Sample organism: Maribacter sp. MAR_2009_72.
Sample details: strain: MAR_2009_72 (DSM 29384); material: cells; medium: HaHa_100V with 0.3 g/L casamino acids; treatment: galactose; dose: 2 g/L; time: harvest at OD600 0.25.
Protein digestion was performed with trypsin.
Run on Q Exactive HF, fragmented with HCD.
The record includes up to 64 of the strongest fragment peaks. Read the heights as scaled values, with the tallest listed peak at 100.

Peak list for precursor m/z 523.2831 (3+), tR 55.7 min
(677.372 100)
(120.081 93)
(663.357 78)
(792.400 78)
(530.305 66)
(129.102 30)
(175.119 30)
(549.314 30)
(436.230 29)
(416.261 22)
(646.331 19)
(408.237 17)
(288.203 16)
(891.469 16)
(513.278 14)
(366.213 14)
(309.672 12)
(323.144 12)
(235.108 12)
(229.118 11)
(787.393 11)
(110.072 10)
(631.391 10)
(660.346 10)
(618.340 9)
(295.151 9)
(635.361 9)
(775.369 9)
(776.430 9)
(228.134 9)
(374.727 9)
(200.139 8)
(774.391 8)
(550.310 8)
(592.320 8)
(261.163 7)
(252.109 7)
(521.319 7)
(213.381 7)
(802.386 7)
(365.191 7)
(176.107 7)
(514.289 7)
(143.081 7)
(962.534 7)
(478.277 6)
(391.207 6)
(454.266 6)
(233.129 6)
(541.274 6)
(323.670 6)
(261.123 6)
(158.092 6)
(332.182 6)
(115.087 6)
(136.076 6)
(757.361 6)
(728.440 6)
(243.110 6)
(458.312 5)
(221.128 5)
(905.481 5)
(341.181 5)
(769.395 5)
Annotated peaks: imm H = 110.072; imm F = 120.081; a_3 = 158.092; y_1 = 175.119; internal-LN-CO = 200.139; internal-LN = 228.134; internal-ID = 229.118; internal-NQ = 243.110; internal-GGH = 252.109; y_2 = 288.203; a_4 = 295.151; b_4 = 323.144; b_7-NH3(2+) = 323.670; b_7(2+) = 332.182; internal-GGHL = 365.191; a_5 = 408.237; y_3 = 416.261; b_5 = 436.230; internal-HLLN = 478.277; y_4-NH3 = 513.278; a_6 = 521.319; y_4 = 530.305; b_6 = 549.314; a_7 = 635.361; b_7-NH3 = 646.331; y_5-NH3 = 660.346; b_7 = 663.357; y_5 = 677.372; y_6-H2O = 774.391; y_6-NH3 = 775.369; y_6 = 792.400; b_9 = 891.469; y_7 = 905.481
Plausible peptides:
#1 AGGHLLNIDFNQLR (confidence 0.99)
Mods: none
Calculated monoisotopic mass: 1566.8267 Da
Share of listed intensity explained: 75%
Bonds covered: 10 of 13
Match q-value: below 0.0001
Precursor neutral mass: 1566.827 Da
Order not shown by the fragments: A1-H4